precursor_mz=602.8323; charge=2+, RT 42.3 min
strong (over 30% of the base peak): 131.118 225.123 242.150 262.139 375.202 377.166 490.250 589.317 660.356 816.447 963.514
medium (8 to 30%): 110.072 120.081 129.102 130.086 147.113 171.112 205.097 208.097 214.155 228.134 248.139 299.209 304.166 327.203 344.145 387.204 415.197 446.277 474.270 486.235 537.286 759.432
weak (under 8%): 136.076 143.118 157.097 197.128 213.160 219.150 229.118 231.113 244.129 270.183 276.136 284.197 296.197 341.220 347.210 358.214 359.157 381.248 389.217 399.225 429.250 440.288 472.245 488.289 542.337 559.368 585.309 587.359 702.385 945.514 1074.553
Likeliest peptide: LQFGVAVIDDK [near certain]
PTMs: none | Precursor error: +0.1 ppm | Matched intensity: 72% | Precursor neutral mass: 1203.650 Da
Peak labels:
imm F: 120.081
y1-H2O: 129.102
y1-NH3: 130.086
int VA-CO: 143.118
y1: 147.113
int GV: 157.097
int VA: 171.112
int FG: 205.097
int VI: 213.160
a2: 214.155
b2-NH3: 225.123
int GVA: 228.134
int ID: 229.118
b2: 242.150
y2-H2O: 244.129
int QF-CO: 248.139
y2: 262.139
int VAV: 270.183
int QF: 276.136
int AVI: 284.197
int FGV: 304.166
int GVAV: 327.203
int IDD: 344.145
y3-H2O: 359.157
int FGVA: 375.202
y3: 377.166
b3: 389.217
int AVID: 399.225
y4-H2O: 472.245
y4: 490.250
y10-H2O 2+: 537.286
y5: 589.317
y6: 660.356
y7: 759.432
y8: 816.447
y9: 963.514
y10-NH3: 1074.553

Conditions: The sample: run type: standard. Precursors were fragmented using HCD. The peptides are synthetic standards.